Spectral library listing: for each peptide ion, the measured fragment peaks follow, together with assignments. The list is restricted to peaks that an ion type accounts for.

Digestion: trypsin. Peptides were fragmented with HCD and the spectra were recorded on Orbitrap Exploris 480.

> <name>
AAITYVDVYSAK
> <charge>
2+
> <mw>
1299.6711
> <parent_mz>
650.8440
(115.086, 24) [a_2],(129.102, 31) [y_1-H2O],(136.075, 100) [Y immonium],
(143.081, 24) [b_2],(147.112, 19) [y_1],(187.144, 16) [internal-IT-CO],
(215.138, 24) [internal-IT],(237.123, 18) [internal-TY-CO],(256.165, 19) [b_3],
(265.118, 18) [internal-TY],(305.182, 27) [y_3],(339.202, 16) [b_4-H2O],
(357.212, 18) [b_4],(378.166, 12) [internal-YVD],(468.244, 35) [y_4],
(479.214, 9) [internal-TYVD],(567.314, 23) [y_5],(682.340, 43) [y_6],
(781.408, 65) [y_7],(944.471, 76) [y_8],(1045.518, 100) [y_9],
(1158.600, 10) [y_10]
Conf.: 99%

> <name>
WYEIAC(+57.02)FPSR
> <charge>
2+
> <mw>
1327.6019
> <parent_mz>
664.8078
(120.080, 20) [F immonium],(136.075, 16) [Y immonium],(159.091, 59) [W immonium],
(175.119, 15) [y_1],(293.113, 7) [internal-YE],(322.154, 65) [a_2],
(342.177, 10) [y_3-NH3],(350.149, 20) [b_2],(359.203, 17) [y_3],
(479.192, 14) [b_3],(489.243, 5) [y_4-NH3],(506.271, 14) [y_4],
(737.339, 70) [y_6],(850.421, 64) [y_7],(961.453, 8) [y_8-H2O],
(979.464, 100) [y_8],(1142.527, 46) [y_9]
Conf.: 99%

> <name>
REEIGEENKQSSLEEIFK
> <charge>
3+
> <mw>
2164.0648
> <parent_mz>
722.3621
(120.081, 43) [F immonium],(129.102, 100) [y_1-H2O],(130.086, 24) [y_1-NH3],
(147.113, 49) [y_1],(294.181, 61) [y_2],(407.265, 18) [y_3],
(415.193, 22) [b_3],(528.274, 34) [b_4],(534.753, 10) [b_9-NH3^2],
(536.307, 14) [y_4],(543.265, 13) [b_9^2],(585.298, 17) [b_5],
(598.288, 29) [b_10-H2O^2],(598.783, 43) [b_10-NH3^2],(607.293, 36) [b_10^2],
(665.350, 15) [y_5],(714.341, 56) [b_6],(716.358, 13) [prec-H2O^3],
(716.687, 63) [prec-NH3^3],(778.437, 9) [y_6],(806.878, 10) [b_14-NH3^2],
(815.387, 28) [b_14^2],(843.383, 62) [b_7],(865.465, 24) [y_7],
(871.397, 19) [b_15-NH3^2],(879.909, 29) [b_15^2],(927.938, 10) [b_16-NH3^2],
(929.430, 10) [a_8],(936.450, 10) [b_16^2],(952.498, 87) [y_8],
(957.425, 71) [b_8],(1063.532, 28) [y_9-NH3],(1080.555, 47) [y_9],
(1085.521, 39) [b_9]
Conf.: 99%

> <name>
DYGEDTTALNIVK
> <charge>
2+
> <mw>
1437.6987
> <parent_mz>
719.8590
(129.102, 29) [y_1-H2O],(130.086, 14) [y_1-NH3],(136.076, 29) [Y immonium],
(147.113, 27) [y_1],(187.072, 9) [internal-GE],(217.082, 8) [internal-DT],
(228.134, 7) [internal-LN],(246.182, 13) [y_2],(251.103, 100) [a_2],
(279.097, 25) [b_2],(336.120, 15) [b_3],(473.308, 13) [y_4],
(657.428, 13) [y_6],(758.475, 13) [y_7],(859.524, 13) [y_8],
(974.543, 21) [y_9],(1160.614, 28) [y_11]
Conf.: 99%